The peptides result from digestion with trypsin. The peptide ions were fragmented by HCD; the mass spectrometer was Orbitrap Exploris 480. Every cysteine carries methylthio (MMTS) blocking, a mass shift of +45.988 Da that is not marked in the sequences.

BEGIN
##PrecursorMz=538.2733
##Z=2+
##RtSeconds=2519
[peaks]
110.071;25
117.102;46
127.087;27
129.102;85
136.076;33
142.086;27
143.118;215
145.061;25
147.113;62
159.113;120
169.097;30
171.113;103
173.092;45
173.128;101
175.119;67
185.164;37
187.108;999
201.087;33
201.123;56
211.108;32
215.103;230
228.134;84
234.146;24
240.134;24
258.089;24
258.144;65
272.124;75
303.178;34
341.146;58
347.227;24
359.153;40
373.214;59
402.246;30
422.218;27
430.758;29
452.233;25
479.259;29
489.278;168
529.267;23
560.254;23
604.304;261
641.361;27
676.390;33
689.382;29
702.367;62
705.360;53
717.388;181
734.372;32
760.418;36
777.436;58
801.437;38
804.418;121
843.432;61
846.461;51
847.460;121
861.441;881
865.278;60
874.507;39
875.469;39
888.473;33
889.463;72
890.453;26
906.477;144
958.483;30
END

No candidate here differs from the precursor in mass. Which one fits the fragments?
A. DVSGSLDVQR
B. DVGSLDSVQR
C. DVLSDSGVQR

DVGSLDSVQR, candidate B. Matches (b and y ions) = 7 for A, 11 for B and 5 for C.

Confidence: 99%
Peaks accounted for: 145.061 is int(GS); 173.128 is int(SL-CO); 175.119 is y1; 187.108 is a2; 201.123 is int(SL); 215.103 is b2; 228.134 is int(VQ); 240.134 is int(GSL-H2O); 258.144 is int(GSL); 272.124 is b3; 303.178 is y2; 341.146 is b4-H2O; 359.153 is b4; 402.246 is y3; 422.218 is y8-H2O(2+); 489.278 is y4; 529.267 is parent-H2O(2+); 604.304 is y5; 717.388 is y6; 804.418 is y7; 843.432 is y8-H2O; 861.441 is y8